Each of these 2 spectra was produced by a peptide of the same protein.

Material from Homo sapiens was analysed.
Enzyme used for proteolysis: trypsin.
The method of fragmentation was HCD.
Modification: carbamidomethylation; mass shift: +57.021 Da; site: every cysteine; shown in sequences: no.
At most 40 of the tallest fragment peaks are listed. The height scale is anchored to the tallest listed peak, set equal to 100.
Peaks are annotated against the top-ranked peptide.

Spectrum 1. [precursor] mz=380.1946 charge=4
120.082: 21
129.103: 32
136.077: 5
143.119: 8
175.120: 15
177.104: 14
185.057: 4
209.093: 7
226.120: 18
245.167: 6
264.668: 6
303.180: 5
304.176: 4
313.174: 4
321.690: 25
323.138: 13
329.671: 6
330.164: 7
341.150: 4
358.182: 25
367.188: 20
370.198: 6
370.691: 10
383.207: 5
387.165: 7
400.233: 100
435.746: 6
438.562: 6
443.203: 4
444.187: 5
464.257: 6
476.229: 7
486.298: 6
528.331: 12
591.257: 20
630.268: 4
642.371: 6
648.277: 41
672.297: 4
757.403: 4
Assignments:
- 175.120: y1
- 303.180: y2
- 400.233: y3
- 528.331: y4
- 264.668: y4++
- 642.371: y5
- 321.690: y5++
- 757.403: y6
- 435.746: y7++
- 464.257: y8++
- 438.562: y11+++
- 476.229: b4
- 591.257: b5
- 648.277: b6
- 383.207: y3-NH3
- 313.174: y5-NH3++
- 370.691: y6-NH3++
- 630.268: b6-H2O
- 177.104: a2
- 226.120: int PQ
- 304.176: int FR
- 387.165: int RDD
- 444.187: int RDDG
- 120.082: imm. F
Peptide call: GFRDDGLN[Deamidated]NKPQR (95%)

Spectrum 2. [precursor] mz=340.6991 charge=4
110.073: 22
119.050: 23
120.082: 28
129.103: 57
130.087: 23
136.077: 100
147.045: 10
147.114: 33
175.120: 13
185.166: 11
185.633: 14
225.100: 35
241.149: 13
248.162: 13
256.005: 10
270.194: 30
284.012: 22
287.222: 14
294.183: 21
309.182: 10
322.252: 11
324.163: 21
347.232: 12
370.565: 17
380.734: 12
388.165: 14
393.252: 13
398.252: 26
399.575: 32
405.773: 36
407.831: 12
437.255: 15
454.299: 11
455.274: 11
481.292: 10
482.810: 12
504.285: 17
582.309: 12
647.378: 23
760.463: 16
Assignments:
- 147.114: y1
- 248.162: y2
- 347.232: y3
- 647.378: y6
- 760.463: y7
- 380.734: y7++
- 370.565: y10+++
- 399.575: y11+++
- 388.165: b3
- 129.103: y1-H2O
- 130.087: y1-NH3
- 582.309: b5-H2O
- 437.255: int SHVI
- 110.073: imm. H
- 136.077: imm. Y
Peptide call: YSHVILGDKVTK (99%)

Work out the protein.
MAX gene-associated protein (MGA, Q8IWI9).